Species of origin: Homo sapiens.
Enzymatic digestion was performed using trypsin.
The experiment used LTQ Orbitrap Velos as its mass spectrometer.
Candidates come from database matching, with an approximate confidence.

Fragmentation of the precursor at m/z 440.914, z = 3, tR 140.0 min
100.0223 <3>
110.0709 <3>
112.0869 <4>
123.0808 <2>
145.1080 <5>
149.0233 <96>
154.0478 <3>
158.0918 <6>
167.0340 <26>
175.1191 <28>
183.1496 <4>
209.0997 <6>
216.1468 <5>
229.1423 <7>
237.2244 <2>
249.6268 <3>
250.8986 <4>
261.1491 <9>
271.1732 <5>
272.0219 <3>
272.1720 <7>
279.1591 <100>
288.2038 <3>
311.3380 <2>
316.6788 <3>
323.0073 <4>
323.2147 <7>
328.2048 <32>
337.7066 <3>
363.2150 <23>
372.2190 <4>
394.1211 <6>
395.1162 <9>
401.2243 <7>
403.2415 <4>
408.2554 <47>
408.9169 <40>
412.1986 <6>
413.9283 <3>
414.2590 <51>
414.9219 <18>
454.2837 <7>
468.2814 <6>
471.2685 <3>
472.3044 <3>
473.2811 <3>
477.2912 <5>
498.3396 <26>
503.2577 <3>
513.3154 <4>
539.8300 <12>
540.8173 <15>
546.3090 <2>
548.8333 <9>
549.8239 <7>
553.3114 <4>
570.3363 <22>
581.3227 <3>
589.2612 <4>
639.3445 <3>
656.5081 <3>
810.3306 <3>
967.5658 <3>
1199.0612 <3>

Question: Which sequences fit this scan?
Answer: [iTRAQ4plex]-AQGVRS[Phospho]PLLR, high

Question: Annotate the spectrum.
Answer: 112.0869 Imm-R-NH3; 145.1080 tag ion; 158.0918 y1-NH3; 175.1191 y1; 216.1468 b1; 271.1732 y2-NH3; 288.2038 y2; 363.2150 b6-H3PO4^2+; 401.2243 b3; 408.2554 precursor-H3PO4^3+; 412.1986 b6^2+; 468.2814 b8-H3PO4^2+; 498.3396 y4